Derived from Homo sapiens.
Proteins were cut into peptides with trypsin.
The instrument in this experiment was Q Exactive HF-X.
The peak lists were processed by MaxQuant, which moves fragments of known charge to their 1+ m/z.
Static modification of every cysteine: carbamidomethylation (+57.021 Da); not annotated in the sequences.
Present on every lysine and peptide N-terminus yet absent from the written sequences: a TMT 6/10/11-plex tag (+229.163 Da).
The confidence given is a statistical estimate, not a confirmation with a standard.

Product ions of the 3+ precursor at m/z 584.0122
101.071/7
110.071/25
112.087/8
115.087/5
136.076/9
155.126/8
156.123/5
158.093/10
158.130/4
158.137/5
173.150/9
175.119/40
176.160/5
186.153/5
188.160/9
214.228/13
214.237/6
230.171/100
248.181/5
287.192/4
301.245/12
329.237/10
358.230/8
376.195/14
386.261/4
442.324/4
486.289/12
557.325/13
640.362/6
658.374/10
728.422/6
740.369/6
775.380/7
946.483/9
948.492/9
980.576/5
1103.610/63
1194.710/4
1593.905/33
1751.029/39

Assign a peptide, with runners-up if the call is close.
GAQATLSSTTKAR (99%)

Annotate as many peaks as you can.
230.17: intact tag
175.12: y1
557.33: b4
486.29: b3
658.37: b5
158.09: y1-NH3
358.23: b2
112.09: imm. R-NH3
101.07: imm. Q
640.36: b5-H2O
287.19: b1

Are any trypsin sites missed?
1, on the C-terminal side of K11.

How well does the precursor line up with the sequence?
Calculation gives m/z 584.0123, hence an error of -0.2 ppm.

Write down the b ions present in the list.
b1, b2, b3, b4 and b5.

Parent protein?
Protein flightless-1 homolog (FLII, Q13045), residues 661 to 673.